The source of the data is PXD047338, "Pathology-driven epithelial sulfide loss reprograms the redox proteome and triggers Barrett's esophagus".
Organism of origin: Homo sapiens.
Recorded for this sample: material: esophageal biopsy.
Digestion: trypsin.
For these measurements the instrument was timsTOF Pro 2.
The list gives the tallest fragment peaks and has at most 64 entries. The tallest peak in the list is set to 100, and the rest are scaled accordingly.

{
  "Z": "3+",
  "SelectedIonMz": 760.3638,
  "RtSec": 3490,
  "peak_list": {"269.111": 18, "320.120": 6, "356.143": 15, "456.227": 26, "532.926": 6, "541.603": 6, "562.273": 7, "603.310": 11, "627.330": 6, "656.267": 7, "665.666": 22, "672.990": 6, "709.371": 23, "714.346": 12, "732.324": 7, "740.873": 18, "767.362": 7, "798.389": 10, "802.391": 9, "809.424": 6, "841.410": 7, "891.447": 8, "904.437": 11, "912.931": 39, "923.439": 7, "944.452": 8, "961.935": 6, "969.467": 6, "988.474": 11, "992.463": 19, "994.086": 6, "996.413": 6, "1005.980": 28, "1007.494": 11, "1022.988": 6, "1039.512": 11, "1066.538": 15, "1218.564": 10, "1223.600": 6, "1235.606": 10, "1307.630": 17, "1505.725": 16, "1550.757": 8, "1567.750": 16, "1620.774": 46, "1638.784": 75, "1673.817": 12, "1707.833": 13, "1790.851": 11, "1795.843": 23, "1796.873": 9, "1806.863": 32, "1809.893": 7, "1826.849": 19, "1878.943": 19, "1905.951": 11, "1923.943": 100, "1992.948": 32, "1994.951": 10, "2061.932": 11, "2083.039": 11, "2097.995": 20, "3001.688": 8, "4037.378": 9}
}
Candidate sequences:
#1 GQNRPGVQTQGQATGSAWVSSY (confident, 99%)
Modifications: none
Matched intensity: 54%
Backbone bonds with an ion: 11 of 21
Protein: Cornulin (CRNN, Q9UBG3)
Position in protein: 146-167
Precursor neutral mass: 2278.070 Da
Order not shown by the fragments: G1-R4, P5-V7, Q8-Q10, Q12-G15
Peak annotations: 269.111 y2; 356.143 y3; 456.227 b4; 709.371 b7; 1066.538 b10; 562.273 b11 2+; 740.873 b15 2+; 1567.750 b16; 1638.784 b17; 912.931 b18 2+; 1923.943 b19; 1005.980 b20 2+; 2097.995 b21; 1620.774 b17-H2O; 1806.863 b18-H2O; 904.437 b18-NH3 2+; 1905.951 b19-H2O; 1992.948 b20-H2O